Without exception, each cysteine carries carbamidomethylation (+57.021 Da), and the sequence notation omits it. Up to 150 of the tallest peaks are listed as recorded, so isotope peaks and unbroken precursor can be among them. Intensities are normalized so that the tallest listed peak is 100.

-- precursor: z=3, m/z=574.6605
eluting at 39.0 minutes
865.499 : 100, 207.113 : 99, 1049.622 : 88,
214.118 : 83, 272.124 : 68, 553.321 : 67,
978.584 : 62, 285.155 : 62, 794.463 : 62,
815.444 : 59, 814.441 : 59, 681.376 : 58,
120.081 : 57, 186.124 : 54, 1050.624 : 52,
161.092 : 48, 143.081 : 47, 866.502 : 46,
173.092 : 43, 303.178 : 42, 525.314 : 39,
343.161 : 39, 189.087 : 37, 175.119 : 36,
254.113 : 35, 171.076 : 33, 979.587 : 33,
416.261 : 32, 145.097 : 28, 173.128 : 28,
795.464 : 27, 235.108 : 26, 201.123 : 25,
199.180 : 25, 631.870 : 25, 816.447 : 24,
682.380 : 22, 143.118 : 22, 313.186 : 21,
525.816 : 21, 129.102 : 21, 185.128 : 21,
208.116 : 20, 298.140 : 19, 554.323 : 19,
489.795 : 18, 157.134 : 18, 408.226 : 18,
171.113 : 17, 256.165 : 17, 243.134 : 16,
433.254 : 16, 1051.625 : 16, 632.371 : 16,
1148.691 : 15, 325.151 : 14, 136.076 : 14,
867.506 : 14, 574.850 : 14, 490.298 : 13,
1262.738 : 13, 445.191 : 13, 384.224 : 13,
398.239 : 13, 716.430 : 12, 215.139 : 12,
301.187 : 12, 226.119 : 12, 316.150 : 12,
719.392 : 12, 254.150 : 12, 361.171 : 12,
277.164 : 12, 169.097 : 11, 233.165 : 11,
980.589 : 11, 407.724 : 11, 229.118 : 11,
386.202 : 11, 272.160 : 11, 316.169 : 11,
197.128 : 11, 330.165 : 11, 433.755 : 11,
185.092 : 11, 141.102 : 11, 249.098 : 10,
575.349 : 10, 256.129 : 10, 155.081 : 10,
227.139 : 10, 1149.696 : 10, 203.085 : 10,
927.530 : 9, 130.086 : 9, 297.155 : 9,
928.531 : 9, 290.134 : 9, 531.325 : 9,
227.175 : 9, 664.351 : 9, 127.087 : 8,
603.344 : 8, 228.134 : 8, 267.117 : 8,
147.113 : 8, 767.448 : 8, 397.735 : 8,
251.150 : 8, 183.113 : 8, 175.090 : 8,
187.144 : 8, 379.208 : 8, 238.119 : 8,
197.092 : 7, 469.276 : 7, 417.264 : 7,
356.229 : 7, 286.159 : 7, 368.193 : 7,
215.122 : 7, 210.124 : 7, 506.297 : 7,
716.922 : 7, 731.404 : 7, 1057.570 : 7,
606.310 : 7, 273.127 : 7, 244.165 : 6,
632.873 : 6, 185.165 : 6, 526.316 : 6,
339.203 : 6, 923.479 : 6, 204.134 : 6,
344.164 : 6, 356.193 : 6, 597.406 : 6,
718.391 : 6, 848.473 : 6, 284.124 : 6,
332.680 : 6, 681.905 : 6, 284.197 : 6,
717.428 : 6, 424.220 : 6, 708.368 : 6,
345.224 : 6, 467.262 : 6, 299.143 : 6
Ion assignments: 865.499 -> y8+, 1049.622 -> y10+, 214.118 -> internal-VN, 272.124 -> b3-H2O+, 553.321 -> y5+, 978.584 -> y9+, 285.155 -> internal-AVN, 794.463 -> y7+, 681.376 -> y6+, 186.124 -> internal-VN-CO, 1050.624 -> y10+ isotope, 161.092 -> a2+, 866.502 -> y8+ isotope, 173.092 -> internal-TA, 303.178 -> y3+, 525.314 -> y10++, 343.161 -> b4-H2O+, 189.087 -> b2+, 175.119 -> y1+, 171.076 -> b2-H2O+, 979.587 -> y9+ isotope, 416.261 -> y4+, 145.097 -> internal-TA-CO, 795.464 -> y7+ isotope, 631.870 -> y12++, 682.380 -> y6+ isotope, 143.118 -> internal-AV-CO, 313.186 -> internal-VNV, 525.816 -> y10++ isotope, 185.128 -> internal-AL, 554.323 -> y5+ isotope, 489.795 -> y9++, 157.134 -> internal-AL-CO, 171.113 -> internal-AV, 256.165 -> internal-ALA, 433.254 -> y8++, 1051.625 -> y10+ 2nd isotope, 632.371 -> y12++ isotope, 1148.691 -> y11+, 867.506 -> y8+ 2nd isotope, 490.298 -> y9++ isotope, 1262.738 -> y12+, 384.224 -> internal-AVNV, 398.239 -> internal-NVAL, 254.150 -> internal-TAV-H2O, 361.171 -> b4+, 277.164 -> y5++, 980.589 -> y9+ 2nd isotope, 386.202 -> internal-TAVN, 272.160 -> internal-TAV, 433.755 -> y8++ isotope, 155.081 -> internal-TA-H2O, 1149.696 -> y11+ isotope, 290.134 -> b3+, 664.351 -> y6-NH3+, 767.448 -> y15++, 397.735 -> y7++, 251.150 -> internal-HL, 379.208 -> internal-LQH, 417.264 -> y4+ isotope, 286.159 -> internal-AVN isotope, 215.122 -> internal-VN isotope, 716.922 -> y14++, 273.127 -> b3-H2O+ isotope, 632.873 -> y12++ 2nd isotope, 526.316 -> y10++ 2nd isotope, 344.164 -> b4-H2O+ isotope, 848.473 -> y8-NH3+, 332.680 -> y6-NH3++, 284.197 -> internal-VAL, 717.428 -> y14++ isotope
Possible peptides:
1) STTAVNVALALQHLGAR (prob. 0.99)
PTMs: none
Molecular formula: C74H128N24O23
Precursor mass error: +0.7 ppm
Bonds covered: 14 of 16
Protein match: Iron-sulfur cluster carrier protein (VSAL_I2227, B6EIY6)
Location: 108-124
Species: Aliivibrio salmonicida
Neutral mass: 1720.960 Da
Order not shown by the fragments: S1-T2, G15-A16

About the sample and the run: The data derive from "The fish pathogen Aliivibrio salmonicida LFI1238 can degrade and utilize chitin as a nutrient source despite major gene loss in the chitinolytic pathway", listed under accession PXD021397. Organism of origin: Aliivibrio salmonicida LFI1238. Sample details: strain: LFI1238; medium: minimal medium with 1% beta-chitin as sole carbon source; time: mid-exponential phase. Enzyme: trypsin. The measurements used Q Exactive as the mass spectrometer and HCD for fragmentation.